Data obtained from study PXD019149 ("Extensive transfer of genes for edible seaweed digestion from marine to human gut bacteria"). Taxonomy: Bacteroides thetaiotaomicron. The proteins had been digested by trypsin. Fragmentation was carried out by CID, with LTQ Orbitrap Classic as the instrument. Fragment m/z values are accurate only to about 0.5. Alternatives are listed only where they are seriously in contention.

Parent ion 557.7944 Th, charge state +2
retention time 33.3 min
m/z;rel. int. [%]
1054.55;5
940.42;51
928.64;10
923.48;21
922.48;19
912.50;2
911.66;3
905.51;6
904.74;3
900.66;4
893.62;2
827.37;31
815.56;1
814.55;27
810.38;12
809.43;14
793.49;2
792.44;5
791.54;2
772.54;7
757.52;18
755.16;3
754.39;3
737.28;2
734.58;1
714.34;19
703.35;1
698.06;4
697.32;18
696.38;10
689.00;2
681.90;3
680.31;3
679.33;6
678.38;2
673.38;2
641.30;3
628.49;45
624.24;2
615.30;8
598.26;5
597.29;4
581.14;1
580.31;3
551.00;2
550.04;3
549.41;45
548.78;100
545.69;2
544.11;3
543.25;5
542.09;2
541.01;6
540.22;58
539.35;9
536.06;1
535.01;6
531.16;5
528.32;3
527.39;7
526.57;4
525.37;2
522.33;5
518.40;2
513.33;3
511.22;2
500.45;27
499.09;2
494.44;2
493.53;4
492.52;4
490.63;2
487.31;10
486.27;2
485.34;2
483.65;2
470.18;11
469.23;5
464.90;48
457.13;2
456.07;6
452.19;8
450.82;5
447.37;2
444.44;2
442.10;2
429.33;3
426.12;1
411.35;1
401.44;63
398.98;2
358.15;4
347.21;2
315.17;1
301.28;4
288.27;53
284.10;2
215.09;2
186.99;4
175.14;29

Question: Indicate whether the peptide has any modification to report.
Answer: No reportable modification.

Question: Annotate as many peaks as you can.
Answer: 175.14 y1 +R | 288.27 y2 +I | 401.44 y3 +L | 500.45 y4 +V | 628.49 y5 +Q | 757.52 y6 +E | 814.55 y7 +G | 928.64 y8 +N | 464.90 y8^2 | 522.33 y9^2 +D | 301.28 b3 +ADN | 358.15 b4 +G | 487.31 b5 +E | 615.30 b6 +Q | 714.34 b7 +V | 827.37 b8 +L | 940.42 b9 +I | 911.66 y8-17 | 469.23 b5-18 | 470.18 b5-17 | 597.29 b6-18 | 598.26 b6-17 | 696.38 b7-18 | 697.32 b7-17 | 809.43 b8-18 | 922.48 b9-18 | 923.48 b9-17 | 548.78 precursor-18^2 | 815.56 y7 iso1

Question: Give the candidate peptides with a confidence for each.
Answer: ADNGEQVLIR, confident, 99%

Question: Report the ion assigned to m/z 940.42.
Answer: The peak at m/z 940.42 is the ion b9, which here means the first 9 residues (ADNGEQVLI), charge 1+.

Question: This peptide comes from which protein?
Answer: Antitoxin (BatF92_48010, A0A174WRP9), residues 20 to 29.

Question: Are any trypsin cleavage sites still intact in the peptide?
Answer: Zero missed sites.

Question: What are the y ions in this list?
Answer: y1, y2, y3, y4, y5, y6, y7, y8 and y9.